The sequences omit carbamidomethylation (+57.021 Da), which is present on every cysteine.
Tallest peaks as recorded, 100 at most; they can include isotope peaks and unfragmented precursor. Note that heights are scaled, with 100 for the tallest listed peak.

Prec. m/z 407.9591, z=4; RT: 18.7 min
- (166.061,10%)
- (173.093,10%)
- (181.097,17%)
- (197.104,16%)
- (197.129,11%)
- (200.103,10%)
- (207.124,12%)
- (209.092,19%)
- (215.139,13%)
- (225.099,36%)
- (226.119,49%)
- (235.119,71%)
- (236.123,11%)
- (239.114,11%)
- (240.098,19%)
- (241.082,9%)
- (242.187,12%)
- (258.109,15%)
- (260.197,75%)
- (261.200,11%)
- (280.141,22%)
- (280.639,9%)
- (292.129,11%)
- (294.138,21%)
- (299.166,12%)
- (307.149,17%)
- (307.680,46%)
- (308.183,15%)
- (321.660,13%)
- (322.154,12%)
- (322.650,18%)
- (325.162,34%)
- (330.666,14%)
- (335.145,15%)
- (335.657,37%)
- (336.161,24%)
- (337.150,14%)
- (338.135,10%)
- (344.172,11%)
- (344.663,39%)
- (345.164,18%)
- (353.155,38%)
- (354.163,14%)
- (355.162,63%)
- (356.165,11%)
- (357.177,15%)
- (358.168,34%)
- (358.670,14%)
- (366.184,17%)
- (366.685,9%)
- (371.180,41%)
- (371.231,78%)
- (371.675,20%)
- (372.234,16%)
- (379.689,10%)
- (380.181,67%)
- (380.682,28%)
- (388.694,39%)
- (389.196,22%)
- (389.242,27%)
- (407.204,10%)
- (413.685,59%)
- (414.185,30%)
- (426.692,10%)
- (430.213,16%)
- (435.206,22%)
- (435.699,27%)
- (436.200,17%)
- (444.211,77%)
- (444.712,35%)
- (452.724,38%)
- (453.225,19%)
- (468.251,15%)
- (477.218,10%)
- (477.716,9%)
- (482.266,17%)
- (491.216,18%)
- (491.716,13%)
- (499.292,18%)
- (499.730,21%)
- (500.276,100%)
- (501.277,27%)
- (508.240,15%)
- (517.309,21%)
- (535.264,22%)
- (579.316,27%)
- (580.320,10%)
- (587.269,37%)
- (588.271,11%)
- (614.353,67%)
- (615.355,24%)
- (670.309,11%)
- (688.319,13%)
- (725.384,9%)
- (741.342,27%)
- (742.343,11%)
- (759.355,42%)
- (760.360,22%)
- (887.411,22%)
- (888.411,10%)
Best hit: GASHPHTAQQPQELK
Confidence in the match: secure
Alternative assignments: none close
Share of listed intensity explained: 71%
Bonds covered: 8 of 14
Taxon: Pseudomonas aeruginosa
Observed mass: 1627.807 Da
Order not fixed by the main ion series: G1-H4, P5-H6, P11-Q12, L14-K15
Assigned peaks: internal-TA 173.093, internal-SH-CO 197.104, internal-AQ 200.103, internal-HP-CO 207.124, internal-SH 225.099, internal-QP 226.119, internal-HP 235.119, internal-HP isotope 236.123, internal-HT 239.114, internal-QE-H2O 240.098, y2-H2O 242.187, internal-QE 258.109, y2 260.197, y2 isotope 261.200, b6^2 294.138, y5-NH3^2 299.166, y5^2 307.680, y5^2 isotope 308.183, internal-SHP 322.154, a4 325.162, b4-H2O 335.145, b7-H2O^2 335.657, b7-H2O^2 isotope 336.161, internal-PQE-H2O 337.150, b7^2 344.663, b7^2 isotope 345.164, b4 353.155, internal-PQE 355.162, internal-PQE isotope 356.165, b8-H2O^2 371.180, y3-H2O 371.231, y3-H2O isotope 372.234, b8^2 380.181, b8^2 isotope 380.682, y3 389.242, internal-PHTA 407.204, b9-H2O^2 435.206, b9-NH3^2 435.699, b9-NH3^2 isotope 436.200, b9^2 444.211, b9^2 isotope 444.712, y4-H2O 499.292, b10-NH3^2 499.730, y4-NH3 500.276, y4-NH3 isotope 501.277, b10^2 508.240, internal-PHTAQ 535.264, b6 587.269, b6 isotope 588.271, y5 614.353, y5 isotope 615.355, b7-H2O 670.309, b7 688.319, y6-NH3 725.384, b8-H2O 741.342, b8-H2O isotope 742.343, b8 759.355, b8 isotope 760.360, b9 887.411, b9 isotope 888.411

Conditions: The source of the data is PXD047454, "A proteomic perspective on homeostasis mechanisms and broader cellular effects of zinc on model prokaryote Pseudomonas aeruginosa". Sample organism: Pseudomonas aeruginosa PAO1. The sample: material: cells; medium: M9 minimal medium; time: 16 h (mid-log phase). The proteins had been digested by trypsin. Data were collected on Q Exactive.